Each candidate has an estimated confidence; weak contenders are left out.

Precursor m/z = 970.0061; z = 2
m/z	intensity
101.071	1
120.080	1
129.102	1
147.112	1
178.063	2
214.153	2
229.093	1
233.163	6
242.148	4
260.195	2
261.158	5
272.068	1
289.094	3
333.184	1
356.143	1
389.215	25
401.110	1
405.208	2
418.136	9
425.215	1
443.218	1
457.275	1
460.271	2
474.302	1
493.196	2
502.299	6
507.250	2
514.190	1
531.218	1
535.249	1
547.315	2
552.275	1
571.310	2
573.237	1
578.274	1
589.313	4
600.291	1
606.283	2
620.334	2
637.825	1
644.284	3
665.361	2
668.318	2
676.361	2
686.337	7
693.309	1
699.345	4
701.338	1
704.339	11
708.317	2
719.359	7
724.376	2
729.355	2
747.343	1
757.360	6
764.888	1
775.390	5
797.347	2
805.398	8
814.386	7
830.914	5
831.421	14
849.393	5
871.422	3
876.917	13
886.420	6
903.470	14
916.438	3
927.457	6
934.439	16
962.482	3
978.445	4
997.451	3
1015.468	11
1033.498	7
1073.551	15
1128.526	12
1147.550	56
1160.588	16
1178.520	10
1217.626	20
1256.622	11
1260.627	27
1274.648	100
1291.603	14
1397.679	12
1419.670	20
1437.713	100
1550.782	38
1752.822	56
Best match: FIQLYGGSGLAKDEAELK (0.99)
Modifications: none | Formula: C88H139N21O28 | Mass error: -6.3 ppm | Explained intensity: 44% | Bonds covered: 12 of 17 | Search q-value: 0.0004 | Measured neutral mass: 1937.998 Da | Residues whose order the peaks leave open: F1-I2, G7-L10, A11-K12
Fragment ions: imm(Q) = 101.071; imm(F) = 120.080; y1-18 = 129.102; y1 = 147.112; internal-IQ-28 = 214.153; a2 = 233.163; internal-IQ = 242.148; y2 = 260.195; b2 = 261.158; b3 = 389.215; internal-QLY = 405.208; y4 = 460.271; a4 = 474.302; b4 = 502.299; y5 = 589.313; y13^2+ = 637.825; b5 = 665.361; y6 = 704.339; y14^2+ = 719.359; y8 = 903.470; y12 = 1217.626; y13 = 1274.648; y14 = 1437.713; b15 = 1550.782

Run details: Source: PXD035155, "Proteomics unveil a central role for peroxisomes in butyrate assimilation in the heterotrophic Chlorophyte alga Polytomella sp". Sample from Polytomella sp. SAG 198.80. The proteins had been digested by trypsin. Measurements were performed with Q Exactive HF as the instrument.